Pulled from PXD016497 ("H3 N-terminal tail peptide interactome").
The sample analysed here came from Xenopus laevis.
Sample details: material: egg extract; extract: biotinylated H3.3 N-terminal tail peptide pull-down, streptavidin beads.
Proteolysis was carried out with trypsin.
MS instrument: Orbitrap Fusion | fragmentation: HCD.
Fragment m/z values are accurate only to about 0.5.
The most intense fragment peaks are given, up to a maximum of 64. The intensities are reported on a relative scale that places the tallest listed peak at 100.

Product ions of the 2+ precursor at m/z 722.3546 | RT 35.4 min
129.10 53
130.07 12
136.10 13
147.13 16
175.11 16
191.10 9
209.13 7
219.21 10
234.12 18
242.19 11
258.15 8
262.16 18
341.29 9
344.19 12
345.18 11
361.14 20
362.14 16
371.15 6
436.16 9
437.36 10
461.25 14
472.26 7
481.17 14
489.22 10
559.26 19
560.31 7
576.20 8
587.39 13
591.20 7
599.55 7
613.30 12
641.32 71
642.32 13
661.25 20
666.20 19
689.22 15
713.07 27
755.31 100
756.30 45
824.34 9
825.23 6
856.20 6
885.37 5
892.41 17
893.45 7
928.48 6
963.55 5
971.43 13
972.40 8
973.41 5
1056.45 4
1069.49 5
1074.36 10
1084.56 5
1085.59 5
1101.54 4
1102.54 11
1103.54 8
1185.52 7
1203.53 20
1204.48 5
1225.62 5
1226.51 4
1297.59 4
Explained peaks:
y1+ +R	175.11
y5+	559.26
y7+ +PV	755.31
y8+ +H	892.41
y9+ +A	963.55
y11+ +FD	1225.62
y11++	613.30
b2+ +AF	219.21
b4+ +FD	481.17
b6+ +AH	689.22
b8+ +PV	885.37
b10+ +PS	1069.49
y6-NH3+	641.32
a2+	191.10
a6+	661.25
y5+ M+1	560.31
y6-NH3+ M+1	642.32
y7+ M+1	756.30
y8+ M+1	893.45
y11+ M+1	1226.51
Interpretation: AFFDAHPVPSAER [moderate]; or AFFDAHPAPSVER [very weak]
Another sequence also explains some of the peaks.
Precursor neutral mass: 1442.695 Da